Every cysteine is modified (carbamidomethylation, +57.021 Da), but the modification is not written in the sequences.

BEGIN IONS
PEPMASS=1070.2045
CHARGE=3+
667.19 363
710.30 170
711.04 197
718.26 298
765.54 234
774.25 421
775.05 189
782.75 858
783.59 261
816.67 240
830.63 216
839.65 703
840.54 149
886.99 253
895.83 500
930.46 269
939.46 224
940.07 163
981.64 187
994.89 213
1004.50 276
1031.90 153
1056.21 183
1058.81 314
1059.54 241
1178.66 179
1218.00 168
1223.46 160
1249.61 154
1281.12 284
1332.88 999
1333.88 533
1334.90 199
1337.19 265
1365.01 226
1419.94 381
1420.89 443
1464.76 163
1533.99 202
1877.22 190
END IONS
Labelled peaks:
m/z 1332.88: y12
m/z 667.19: y12^2+
m/z 1419.94: y13
m/z 710.30: y13^2+
m/z 1223.46: y21^2+
m/z 1337.19: y23^2+
m/z 718.26: b13^2+
m/z 782.75: b14^2+
m/z 895.83: b16^2+
m/z 1333.88: y12 isotope
Proposed peptide: NNGGGHLNHSLFWELLSPNSEEK[Label:13C(6)15N(2)]GTVVEK[Label:13C(6)15N(2)] [low]

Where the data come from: Organism: Staphylococcus aureus subsp. aureus str. Newman. Sample conditions: strain: Newman; material: cells; medium: chemically defined medium without methionine; treatment: methionine addition after methionine deprivation; dose: 10 mM methionine. Proteins were cut into peptides with trypsin. Low-resolution MS/MS; allow 0.5 m/z on fragment masses.